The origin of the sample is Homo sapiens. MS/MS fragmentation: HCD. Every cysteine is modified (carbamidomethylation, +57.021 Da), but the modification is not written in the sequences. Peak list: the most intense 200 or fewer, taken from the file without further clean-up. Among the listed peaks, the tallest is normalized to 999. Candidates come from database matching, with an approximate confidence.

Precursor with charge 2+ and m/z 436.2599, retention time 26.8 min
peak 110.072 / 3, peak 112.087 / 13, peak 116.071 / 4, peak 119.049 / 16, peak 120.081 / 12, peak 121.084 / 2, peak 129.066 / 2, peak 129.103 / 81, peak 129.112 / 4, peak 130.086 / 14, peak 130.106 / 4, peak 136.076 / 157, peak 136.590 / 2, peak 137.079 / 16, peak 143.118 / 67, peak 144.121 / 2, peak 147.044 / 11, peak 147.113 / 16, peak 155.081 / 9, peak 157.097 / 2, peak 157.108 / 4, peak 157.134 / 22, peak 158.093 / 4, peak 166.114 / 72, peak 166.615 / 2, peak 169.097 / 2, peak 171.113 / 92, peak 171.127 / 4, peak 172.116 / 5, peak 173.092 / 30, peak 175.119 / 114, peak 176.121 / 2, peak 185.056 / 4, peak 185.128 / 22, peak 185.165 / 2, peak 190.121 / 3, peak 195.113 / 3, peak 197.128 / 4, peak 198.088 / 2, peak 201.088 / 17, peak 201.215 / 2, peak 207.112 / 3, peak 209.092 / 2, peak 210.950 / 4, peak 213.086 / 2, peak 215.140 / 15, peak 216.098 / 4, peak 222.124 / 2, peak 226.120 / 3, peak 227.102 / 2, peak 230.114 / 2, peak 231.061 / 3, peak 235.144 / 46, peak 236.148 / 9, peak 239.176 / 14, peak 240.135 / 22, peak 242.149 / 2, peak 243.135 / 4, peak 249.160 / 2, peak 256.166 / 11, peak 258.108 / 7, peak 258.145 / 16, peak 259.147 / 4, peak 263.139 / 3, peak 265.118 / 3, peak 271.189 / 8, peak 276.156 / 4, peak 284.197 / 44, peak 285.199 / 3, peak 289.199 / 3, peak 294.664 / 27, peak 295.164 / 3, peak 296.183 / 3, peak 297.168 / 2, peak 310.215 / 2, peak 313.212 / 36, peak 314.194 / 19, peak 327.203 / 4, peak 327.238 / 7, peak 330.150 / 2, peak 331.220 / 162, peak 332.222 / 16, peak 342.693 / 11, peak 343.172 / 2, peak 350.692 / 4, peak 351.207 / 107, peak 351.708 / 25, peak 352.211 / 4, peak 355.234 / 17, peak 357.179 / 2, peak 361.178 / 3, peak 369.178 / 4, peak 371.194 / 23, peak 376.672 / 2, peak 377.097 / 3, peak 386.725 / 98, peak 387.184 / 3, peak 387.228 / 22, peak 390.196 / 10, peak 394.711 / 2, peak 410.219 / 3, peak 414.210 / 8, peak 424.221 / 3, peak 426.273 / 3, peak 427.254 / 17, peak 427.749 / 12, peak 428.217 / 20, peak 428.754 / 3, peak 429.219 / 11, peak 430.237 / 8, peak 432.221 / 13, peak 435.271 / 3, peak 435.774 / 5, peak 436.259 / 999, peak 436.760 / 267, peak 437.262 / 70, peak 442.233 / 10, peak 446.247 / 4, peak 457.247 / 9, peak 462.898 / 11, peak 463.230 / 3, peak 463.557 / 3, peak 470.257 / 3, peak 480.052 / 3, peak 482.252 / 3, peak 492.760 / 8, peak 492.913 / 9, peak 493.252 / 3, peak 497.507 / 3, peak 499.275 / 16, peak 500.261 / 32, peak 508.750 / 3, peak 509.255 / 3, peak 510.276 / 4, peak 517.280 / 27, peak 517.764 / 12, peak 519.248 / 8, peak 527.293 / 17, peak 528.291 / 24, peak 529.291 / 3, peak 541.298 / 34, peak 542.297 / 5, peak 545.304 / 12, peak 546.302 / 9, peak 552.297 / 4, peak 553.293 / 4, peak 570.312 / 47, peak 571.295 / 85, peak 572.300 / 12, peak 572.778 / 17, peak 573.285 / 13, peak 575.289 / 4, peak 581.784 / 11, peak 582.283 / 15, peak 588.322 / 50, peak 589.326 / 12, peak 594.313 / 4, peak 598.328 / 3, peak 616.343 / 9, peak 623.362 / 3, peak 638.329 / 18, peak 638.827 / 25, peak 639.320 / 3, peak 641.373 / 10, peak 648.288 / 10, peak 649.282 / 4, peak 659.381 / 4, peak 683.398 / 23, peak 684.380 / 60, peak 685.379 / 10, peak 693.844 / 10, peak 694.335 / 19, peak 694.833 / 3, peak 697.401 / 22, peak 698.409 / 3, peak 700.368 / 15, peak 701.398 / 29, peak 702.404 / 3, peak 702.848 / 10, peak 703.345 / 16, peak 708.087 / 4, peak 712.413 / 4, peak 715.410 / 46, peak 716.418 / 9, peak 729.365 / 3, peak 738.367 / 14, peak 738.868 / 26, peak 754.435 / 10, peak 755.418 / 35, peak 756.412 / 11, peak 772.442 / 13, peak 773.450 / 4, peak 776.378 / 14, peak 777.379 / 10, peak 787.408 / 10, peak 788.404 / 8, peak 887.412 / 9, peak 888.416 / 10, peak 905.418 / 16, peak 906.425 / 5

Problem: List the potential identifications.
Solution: VAIAADRR
Estimated probability: 99%

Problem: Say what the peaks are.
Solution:
- y1, 175.12
- y2, 331.22
- y3, 446.25
- y4, 517.28
- y5, 588.32
- y5++, 294.66
- y6++, 351.21
- y7, 772.44
- y7++, 386.73
- b2, 171.11
- b3, 284.20
- b4, 355.23
- b5, 426.27
- b6, 541.30
- b7, 697.40
- y1-H2O, 157.11
- y1-NH3, 158.09
- y2-H2O, 313.21
- y2-NH3, 314.19
- y4-H2O, 499.28
- y4-NH3, 500.26
- y5-H2O, 570.31
- y5-NH3, 571.30
- y6-H2O, 683.40
- y6-NH3, 684.38
- y6-NH3++, 342.69
- y7-H2O, 754.44
- y7-NH3, 755.42
- a2, 143.12
- a4, 327.24
- precursor-H2O++, 427.25
- precursor-NH3++, 427.75
- precursor++, 436.26
- int. AI-CO, 157.13
- int. AI, 185.13
- int. AIA, 256.17
- int. AAD, 258.11
- int. AIAA, 327.20
- int. ADR, 343.17
- int. IAAD, 371.19
- int. AADR, 414.21
- imm(R-NH3), 112.09
- imm(R), 129.11
- a2 iso1, 144.12
- b2 iso1, 172.12
- y1 iso1, 176.12
- b3 iso1, 285.20
- y5++ iso1, 295.16
- y2 iso1, 332.22
- y6++ iso1, 351.71
- y6++ iso2, 352.21
- y7++ iso1, 387.23
- precursor++ iso1, 436.76
- precursor++ iso2, 437.26
- b6 iso1, 542.30
- y5-NH3 iso1, 572.30
- y5 iso1, 589.33
- y6-NH3 iso1, 685.38
- b7 iso1, 698.41
- y7 iso1, 773.45
Likely interfering peptide: YVAEIEKEKEENEK (4+), giving y1 147.11, b2 263.14, y2 276.16, y3 390.20, y5 648.29, y6 776.38, y7 905.42